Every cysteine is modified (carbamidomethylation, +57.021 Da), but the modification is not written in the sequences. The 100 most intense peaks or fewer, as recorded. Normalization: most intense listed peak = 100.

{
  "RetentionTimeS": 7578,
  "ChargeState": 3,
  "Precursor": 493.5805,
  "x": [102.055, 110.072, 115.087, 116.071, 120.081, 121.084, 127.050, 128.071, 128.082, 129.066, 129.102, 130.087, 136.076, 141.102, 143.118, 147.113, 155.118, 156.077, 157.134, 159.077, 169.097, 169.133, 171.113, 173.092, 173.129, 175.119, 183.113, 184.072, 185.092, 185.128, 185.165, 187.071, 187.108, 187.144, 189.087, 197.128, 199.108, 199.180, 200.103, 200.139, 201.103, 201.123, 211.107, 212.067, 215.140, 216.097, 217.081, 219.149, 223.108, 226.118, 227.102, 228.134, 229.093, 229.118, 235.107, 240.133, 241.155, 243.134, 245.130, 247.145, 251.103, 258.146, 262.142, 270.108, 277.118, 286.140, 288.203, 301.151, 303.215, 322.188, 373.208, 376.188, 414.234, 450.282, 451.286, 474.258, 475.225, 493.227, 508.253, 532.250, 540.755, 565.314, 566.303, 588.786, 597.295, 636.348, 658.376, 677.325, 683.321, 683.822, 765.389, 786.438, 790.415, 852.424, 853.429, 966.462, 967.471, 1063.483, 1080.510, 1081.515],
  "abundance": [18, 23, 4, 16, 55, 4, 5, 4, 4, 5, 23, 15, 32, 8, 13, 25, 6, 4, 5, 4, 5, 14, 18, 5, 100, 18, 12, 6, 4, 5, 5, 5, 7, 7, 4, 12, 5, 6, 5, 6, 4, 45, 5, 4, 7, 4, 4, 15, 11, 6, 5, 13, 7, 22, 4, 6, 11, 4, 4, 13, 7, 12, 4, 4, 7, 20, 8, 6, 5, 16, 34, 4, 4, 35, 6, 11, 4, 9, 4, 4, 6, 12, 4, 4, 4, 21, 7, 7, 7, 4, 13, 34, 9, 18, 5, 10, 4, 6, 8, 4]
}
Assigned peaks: 147.113: y_1 +K, 303.215: y_2 +R, 450.282: y_3 +F, 565.314: y_4 +D, 636.348: y_5 +A, 765.389: y_6 +E, 852.424: y_7 +S, 966.462: y_8 +N, 1080.510: y_9 +N, 540.755: y_9^2+, 597.295: y_10^2+ +L, 683.321: y_12^2+ +GD, 171.113: b_2 +LG, 286.140: b_3 +D, 129.102: y_1-H2O, 130.087: y_1-NH3, 475.225: y_8-NH3^2+, 1063.483: y_9-NH3, 532.250: y_9-NH3^2+, 588.786: y_10-NH3^2+, 143.118: a_2, 258.146: a_3, 102.055: immonium E, 120.081: immonium F, 121.084: immonium F 13C, 451.286: y_3 13C, 683.822: y_12^2+ 13C, 853.429: y_7 13C, 967.471: y_8 13C, 1081.515: y_9 13C
Peptide matches:
#1 LGDLNNSEADFRK	99%
Modified residues: none; Formula: C62H99N19O23; Calculated mass: 1477.7161 Da; Mass error: +2.4 ppm; Explained intensity: 35%; Backbone bonds with an ion: 12 of 12; Protein: Small ribosomal subunit protein eS1 (rps-3A, P48154); Species: Caenorhabditis elegans; Cleavage: one end was not made by the enzyme; Residues the ladder does not order: none

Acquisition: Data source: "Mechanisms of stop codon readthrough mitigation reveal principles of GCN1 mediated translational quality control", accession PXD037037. Species in the dataset: Caenorhabditis elegans and Homo sapiens. Cleavage enzyme: trypsin. Fragmentation was carried out by HCD, with Q Exactive HF as the instrument.